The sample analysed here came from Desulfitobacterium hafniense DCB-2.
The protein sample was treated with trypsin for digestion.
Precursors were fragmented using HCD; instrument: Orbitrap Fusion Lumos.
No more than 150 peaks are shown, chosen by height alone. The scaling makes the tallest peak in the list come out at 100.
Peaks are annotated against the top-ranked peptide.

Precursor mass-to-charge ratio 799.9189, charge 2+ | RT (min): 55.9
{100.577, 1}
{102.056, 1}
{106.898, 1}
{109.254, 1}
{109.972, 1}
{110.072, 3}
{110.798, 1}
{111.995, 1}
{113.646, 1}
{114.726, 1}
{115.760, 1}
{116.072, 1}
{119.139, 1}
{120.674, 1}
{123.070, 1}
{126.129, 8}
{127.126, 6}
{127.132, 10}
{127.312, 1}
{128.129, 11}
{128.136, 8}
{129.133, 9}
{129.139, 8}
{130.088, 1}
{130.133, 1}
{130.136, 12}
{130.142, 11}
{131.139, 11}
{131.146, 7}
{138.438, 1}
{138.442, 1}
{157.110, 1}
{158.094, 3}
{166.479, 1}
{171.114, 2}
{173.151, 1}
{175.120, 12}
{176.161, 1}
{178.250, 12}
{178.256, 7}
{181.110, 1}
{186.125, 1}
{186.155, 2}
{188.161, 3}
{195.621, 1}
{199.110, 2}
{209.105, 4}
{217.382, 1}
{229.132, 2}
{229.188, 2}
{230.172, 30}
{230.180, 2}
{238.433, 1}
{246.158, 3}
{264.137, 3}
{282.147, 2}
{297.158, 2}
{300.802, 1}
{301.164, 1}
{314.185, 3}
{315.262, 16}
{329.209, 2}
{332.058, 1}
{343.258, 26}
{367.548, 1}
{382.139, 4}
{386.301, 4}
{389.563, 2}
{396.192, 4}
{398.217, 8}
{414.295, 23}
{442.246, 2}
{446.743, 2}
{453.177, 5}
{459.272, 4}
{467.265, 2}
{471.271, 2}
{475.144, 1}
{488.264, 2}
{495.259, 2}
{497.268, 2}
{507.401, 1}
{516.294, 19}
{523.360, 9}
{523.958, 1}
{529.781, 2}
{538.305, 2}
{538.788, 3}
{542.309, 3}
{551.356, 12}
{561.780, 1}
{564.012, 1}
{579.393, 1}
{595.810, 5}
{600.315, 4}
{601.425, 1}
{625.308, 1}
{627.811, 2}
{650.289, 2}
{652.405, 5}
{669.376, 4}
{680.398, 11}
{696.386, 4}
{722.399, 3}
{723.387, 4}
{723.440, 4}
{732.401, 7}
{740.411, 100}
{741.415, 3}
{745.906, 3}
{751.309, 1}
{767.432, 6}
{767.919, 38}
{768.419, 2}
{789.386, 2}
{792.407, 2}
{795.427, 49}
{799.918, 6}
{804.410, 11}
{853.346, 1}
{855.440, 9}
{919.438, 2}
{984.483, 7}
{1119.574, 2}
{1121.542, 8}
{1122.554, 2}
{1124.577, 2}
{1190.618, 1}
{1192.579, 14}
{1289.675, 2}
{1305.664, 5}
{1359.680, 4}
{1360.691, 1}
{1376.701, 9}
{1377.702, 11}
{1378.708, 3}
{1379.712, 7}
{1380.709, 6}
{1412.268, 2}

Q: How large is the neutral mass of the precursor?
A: With 1.00728 as the proton mass, (m/z − 1.00728) × 2 = 1597.823 Da.

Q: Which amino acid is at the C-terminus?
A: Arginine, R.

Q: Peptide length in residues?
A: Number of residues: 12.

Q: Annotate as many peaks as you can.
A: 175.12 -> y1; 246.16 -> y2; 459.27 -> y4; 804.41 -> y7; 919.44 -> y8; 343.26 -> b1; 414.30 -> b2; 551.36 -> b3; 680.40 -> b4; 795.43 -> b5; 446.74 -> b6++; 497.27 -> b7++; 627.81 -> b9++; 157.11 -> y1-H2O; 158.09 -> y1-NH3; 229.13 -> y2-NH3; 442.25 -> y4-NH3; 542.31 -> y5-CH4SO; 740.41 -> y7-CH4SO; 855.44 -> y8-CH4SO; 984.48 -> y9-CH4SO; 1121.54 -> y10-CH4SO; 1192.58 -> y11-CH4SO; 488.26 -> b7-H2O++; 561.78 -> b8-H2O++; 1190.62 -> b9-CH4SO; 1289.68 -> b10-CH4SO; 315.26 -> a1; 386.30 -> a2; 523.36 -> a3; 652.41 -> a4; 767.43 -> a5; 767.92 -> precursor-CH4SO++; 799.92 -> precursor++; 382.14 -> int(HED); 453.18 -> int(AHED); 102.06 -> imm. E; 110.07 -> imm. H; 230.17 -> cleaved tag; 126.13 -> reporter; 127.13 -> reporter; 127.13 -> reporter; 128.13 -> reporter; 128.14 -> reporter; 129.13 -> reporter; 129.14 -> reporter; 130.13 -> reporter; 130.14 -> reporter; 130.14 -> reporter; 131.14 -> reporter; 131.15 -> reporter; 741.42 -> y7-CH4SO isotope; 768.42 -> precursor-CH4SO++ isotope; 1122.55 -> y10-CH4SO isotope

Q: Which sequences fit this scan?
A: [+229.1629]-LAHEDPTM[+15.9949]NVAR [99%]

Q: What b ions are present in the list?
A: b1, b2, b3, b4, b5, b6, b7 and b9.

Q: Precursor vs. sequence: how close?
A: The m/z should be 799.9115 in theory, so the error is +9.2 ppm.